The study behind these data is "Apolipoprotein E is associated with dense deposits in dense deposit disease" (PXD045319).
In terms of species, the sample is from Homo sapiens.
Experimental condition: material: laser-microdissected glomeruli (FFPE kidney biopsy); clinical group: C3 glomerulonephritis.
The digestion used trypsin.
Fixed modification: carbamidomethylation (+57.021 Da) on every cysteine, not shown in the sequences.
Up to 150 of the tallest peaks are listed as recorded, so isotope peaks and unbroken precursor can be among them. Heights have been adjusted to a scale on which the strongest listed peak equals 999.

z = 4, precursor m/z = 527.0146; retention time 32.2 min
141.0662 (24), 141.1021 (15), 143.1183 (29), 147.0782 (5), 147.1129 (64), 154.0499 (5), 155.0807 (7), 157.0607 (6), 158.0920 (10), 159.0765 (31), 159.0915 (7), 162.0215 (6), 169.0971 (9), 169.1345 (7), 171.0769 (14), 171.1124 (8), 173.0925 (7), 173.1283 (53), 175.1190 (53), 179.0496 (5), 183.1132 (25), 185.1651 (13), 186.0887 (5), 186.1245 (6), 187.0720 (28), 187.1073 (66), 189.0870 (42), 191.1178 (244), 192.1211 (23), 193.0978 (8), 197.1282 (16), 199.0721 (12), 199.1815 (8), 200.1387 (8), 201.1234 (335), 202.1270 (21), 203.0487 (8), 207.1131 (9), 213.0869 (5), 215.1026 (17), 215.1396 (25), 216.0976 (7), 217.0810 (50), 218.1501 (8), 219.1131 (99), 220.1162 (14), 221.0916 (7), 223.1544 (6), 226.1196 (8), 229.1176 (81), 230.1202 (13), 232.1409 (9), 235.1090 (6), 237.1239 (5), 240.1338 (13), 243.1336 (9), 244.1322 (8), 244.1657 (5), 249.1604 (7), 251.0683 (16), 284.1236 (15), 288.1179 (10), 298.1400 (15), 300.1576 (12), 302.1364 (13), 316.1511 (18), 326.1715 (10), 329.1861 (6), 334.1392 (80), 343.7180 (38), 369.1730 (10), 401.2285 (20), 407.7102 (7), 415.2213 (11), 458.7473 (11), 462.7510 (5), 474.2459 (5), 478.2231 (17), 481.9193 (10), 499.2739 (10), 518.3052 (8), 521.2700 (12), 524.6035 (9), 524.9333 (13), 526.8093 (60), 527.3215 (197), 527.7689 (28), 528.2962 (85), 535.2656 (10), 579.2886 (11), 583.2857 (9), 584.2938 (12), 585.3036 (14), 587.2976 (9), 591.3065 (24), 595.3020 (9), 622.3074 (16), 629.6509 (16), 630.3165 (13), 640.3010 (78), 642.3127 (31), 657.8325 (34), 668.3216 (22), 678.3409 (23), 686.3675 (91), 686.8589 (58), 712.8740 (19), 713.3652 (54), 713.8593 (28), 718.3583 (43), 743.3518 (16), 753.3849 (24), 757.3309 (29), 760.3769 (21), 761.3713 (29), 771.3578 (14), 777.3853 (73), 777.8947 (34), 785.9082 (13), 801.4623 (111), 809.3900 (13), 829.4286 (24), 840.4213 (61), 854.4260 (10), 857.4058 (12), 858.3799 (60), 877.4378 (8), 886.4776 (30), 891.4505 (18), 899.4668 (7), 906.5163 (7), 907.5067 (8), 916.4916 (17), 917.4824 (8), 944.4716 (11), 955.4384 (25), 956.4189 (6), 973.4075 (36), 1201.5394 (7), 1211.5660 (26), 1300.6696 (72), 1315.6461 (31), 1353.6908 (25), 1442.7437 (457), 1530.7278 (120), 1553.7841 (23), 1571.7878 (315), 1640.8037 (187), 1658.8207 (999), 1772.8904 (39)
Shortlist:
  FADLSEAANRNN(deam)DALRQAK, fairly confident, 95%
Mods: deamidation on N12; Formula: C87H141N29O32; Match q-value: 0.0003; Measured neutral mass: 2104.029 Da
Identified fragments:
147.1129 → y_1
218.1501 → y_2
343.7180 → y_6^2
801.4623 → y_7
401.2285 → y_7^2
916.4916 → y_8
458.7473 → y_8^2
1300.6696 → y_11
686.3675 → y_12^2
1442.7437 → y_13
1571.7878 → y_14
524.6035 → y_14^3
1658.8207 → y_15
591.3065 → y_16^3
629.6509 → y_17^3
219.1131 → b_2
334.1392 → b_3
200.1387 → y_2-H2O
201.1234 → y_2-NH3
329.1861 → y_3-NH3
899.4668 → y_8-NH3
585.3036 → y_10-NH3^2
1353.6908 → y_12-H2O
712.8740 → y_13-H2O^2
713.3652 → y_13-NH3^2
1553.7841 → y_14-H2O
777.3853 → y_14-H2O^2
1640.8037 → y_15-H2O
191.1178 → a_2
158.0920 → AN-CO internal
159.0765 → AD-CO internal
186.0887 → AN internal
187.0720 → AD internal
189.0870 → SE-CO internal
199.0721 → SE-H2O internal
217.0810 → SE internal
229.1176 → DL internal
288.1179 → SEA internal
298.1400 → DLS-H2O internal
300.1576 → ADL internal
316.1511 → DLS internal
192.1211 → a_2 iso1
202.1270 → y_2-NH3 iso1
220.1162 → b_2 iso1
230.1202 → DL internal iso1
524.9333 → y_14^3 iso1